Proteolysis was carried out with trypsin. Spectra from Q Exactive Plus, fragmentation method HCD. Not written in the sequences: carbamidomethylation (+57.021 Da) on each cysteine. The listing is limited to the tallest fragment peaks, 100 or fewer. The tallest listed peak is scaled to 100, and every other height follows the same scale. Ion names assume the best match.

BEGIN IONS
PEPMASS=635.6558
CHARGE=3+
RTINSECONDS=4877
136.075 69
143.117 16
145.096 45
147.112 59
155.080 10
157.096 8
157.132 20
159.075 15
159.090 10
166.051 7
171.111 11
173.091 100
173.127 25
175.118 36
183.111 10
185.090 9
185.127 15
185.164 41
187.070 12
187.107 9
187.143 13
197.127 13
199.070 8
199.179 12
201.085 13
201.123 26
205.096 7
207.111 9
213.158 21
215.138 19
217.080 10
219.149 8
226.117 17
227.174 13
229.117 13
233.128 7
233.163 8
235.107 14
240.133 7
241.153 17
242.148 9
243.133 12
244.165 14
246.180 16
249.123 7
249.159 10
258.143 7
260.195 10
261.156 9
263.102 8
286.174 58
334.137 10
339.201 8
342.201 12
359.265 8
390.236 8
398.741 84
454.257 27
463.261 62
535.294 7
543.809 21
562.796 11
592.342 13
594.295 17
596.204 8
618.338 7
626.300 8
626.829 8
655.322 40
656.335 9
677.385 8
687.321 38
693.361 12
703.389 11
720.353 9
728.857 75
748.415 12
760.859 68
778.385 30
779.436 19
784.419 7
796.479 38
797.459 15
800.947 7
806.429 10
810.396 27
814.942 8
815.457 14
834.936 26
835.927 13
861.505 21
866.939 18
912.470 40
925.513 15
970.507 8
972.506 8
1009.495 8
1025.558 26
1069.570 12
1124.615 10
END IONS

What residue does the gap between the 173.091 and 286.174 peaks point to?
A difference of 113.083 is observed; it matches leucine or isoleucine (L/I), residue mass 113.084.

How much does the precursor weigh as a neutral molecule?
That works out to 1903.946 Da: (m/z − 1.00728) × 3.

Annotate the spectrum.
y1 +R at 175.118 | y7 at 796.479 | y7²⁺ at 398.741 | y8 +E at 925.513 | y8²⁺ at 463.261 | y10²⁺ +M[+15.9949]D at 594.295 | y12²⁺ +GQ[+0.9840] at 687.321 | y13²⁺ +F at 760.859 | y14²⁺ +V at 810.396 | y15²⁺ +L at 866.939 | b2 +TA at 173.091 | b3 +L at 286.174 | y7-NH3 at 779.436 | y8-H2O²⁺ at 454.257 | y12-CH4SO²⁺ at 655.322 | y13-CH4SO²⁺ at 728.857 | y15-CH4SO²⁺ at 834.936 | b2-H2O at 155.080 | a2 at 145.096 | int. FGQ[+0.9840] at 334.137

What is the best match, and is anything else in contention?
TALVFGQ[+0.9840]M[+15.9949]DEPPGTRLR
Certainty: 0.95

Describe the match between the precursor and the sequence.
m/z (calc) = 635.6560; error = -0.3 ppm.

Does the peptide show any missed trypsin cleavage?
Missed after R15; count 1.

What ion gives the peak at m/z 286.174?
m/z 286.174 represents b3, namely the first 3 residues (TAL), charge 1+.